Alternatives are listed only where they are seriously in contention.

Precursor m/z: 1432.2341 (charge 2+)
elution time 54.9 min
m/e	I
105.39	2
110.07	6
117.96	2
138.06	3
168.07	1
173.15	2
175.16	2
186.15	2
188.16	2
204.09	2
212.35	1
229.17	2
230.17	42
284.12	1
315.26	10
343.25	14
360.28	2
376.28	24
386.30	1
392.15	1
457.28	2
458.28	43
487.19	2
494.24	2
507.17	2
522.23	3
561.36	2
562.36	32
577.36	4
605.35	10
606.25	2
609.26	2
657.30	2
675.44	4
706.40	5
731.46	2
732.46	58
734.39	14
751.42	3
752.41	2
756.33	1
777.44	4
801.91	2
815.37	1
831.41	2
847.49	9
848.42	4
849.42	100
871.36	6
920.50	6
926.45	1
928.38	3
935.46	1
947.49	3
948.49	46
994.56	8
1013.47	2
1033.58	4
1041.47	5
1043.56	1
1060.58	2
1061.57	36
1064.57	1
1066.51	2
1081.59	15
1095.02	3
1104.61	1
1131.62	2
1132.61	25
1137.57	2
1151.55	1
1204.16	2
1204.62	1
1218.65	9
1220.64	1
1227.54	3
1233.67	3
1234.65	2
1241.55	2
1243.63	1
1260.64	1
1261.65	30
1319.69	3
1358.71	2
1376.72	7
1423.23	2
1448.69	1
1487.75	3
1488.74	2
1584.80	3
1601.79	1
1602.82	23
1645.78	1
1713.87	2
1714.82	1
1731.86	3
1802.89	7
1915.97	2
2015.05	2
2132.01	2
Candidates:
  [TMT6plex]-IDFEDVIAEPEGTHSFDGIWK[TMT6plex] [0.99]
Modifications: a TMT 6/10/11-plex tag on the N-terminus and a TMT 6/10/11-plex tag on K21 | Elemental formula: C126[13C]8H197N27[15N]2O40 | Calculated monoisotopic mass: 2862.4482 Da | Explained intensity: 86% | Bond coverage: 20 of 20 | Source protein: Caveolin-1 (CAV1, Q03135) | Residues the ladder does not order: none
Peak labels:
| m/z | ion |
|---|---|
| 376.28 | y1 |
| 562.36 | y2 |
| 675.44 | y3 |
| 732.46 | y4 |
| 847.49 | y5 |
| 994.56 | y6 |
| 1081.59 | y7 |
| 1218.65 | y8 |
| 1319.69 | y9 |
| 1376.72 | y10 |
| 1602.82 | y12 |
| 801.91 | y12^2 |
| 1731.86 | y13 |
| 1802.89 | y14 |
| 1915.97 | y15 |
| 2015.05 | y16 |
| 343.25 | b1 |
| 458.28 | b2 |
| 605.35 | b3 |
| 734.39 | b4 |
| 849.42 | b5 |
| 948.49 | b6 |
| 1061.57 | b7 |
| 1132.61 | b8 |
| 1261.65 | b9 |
| 1358.71 | b10 |
| 1487.75 | b11 |
| 935.46 | b15^2 |
| 2132.01 | b17 |
| 1066.51 | b17^2 |
| 1095.02 | b18^2 |
| 1064.57 | y7-17 |
| 1488.74 | y11-17 |
| 1584.80 | y12-18 |
| 1714.82 | y13-17 |
| 831.41 | b5-18 |
| 1043.56 | b7-18 |
| 926.45 | b15-18^2 |
| 315.26 | a1 |
| 577.36 | a3 |
| 706.40 | a4 |
| 920.50 | a6 |
| 1033.58 | a7 |
| 1104.61 | a8 |
| 1423.23 | precursor-18^2 |
| 284.12 | internal-PEG |
| 392.15 | internal-DFE |
| 487.19 | internal-HSFD |
| 507.17 | internal-DFED |
| 522.23 | internal-PEGTH |
| 609.26 | internal-PEGTHS |
| 110.07 | imm. H |
| 230.17 | tag ion |

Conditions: The biological source of the sample is Homo sapiens. Sample conditions: run type: fraction series; material: synovial tissue; mixed groups: rheumatoid arthritis pools and osteoarthritis pools; extract: high pH reversed-phase peptide fraction. Peptides were produced with trypsin as the protease. Mass spectrometer Q Exactive, fragmentation HCD.